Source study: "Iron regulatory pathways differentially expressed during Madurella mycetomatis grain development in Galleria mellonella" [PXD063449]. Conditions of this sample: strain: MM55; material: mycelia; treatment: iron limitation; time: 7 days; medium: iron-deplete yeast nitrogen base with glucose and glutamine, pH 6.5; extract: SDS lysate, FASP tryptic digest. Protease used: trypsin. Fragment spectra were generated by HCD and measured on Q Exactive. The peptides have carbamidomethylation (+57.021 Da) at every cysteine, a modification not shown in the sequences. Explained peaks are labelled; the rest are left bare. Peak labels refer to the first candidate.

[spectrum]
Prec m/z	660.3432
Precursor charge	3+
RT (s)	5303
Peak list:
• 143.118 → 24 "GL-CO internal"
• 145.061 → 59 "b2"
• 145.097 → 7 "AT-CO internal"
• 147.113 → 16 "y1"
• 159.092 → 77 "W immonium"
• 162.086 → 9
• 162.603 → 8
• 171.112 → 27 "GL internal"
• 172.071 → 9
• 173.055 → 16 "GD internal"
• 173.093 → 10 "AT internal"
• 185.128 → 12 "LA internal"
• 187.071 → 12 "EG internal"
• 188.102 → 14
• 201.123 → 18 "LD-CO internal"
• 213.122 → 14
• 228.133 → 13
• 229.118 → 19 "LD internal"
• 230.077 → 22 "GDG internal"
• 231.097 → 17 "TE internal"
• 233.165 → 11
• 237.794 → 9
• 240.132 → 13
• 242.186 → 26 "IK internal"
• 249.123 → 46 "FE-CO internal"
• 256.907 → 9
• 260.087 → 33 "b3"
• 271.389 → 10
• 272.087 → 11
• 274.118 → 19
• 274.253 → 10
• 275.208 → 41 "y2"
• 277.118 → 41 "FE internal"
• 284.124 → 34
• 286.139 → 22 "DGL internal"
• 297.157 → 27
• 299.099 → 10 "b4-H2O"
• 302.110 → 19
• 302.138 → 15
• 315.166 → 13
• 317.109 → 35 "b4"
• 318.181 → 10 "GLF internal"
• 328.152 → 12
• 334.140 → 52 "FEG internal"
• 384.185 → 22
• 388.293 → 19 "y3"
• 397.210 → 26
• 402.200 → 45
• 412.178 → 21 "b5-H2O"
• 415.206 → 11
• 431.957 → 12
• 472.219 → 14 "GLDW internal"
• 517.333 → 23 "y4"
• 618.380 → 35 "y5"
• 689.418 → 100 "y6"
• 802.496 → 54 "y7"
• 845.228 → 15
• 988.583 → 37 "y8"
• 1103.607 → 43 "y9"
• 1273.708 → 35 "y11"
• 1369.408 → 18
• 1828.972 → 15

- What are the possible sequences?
  1. SGDGLFEGLDWLATEIKK (99%)

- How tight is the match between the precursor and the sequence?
  Taking 660.3422 as the calculated m/z, the error equals +1.5 ppm.

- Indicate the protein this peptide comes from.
  ADP-ribosylation factor (MMYC01_203001, A0A175W7B7), residues 165 to 182.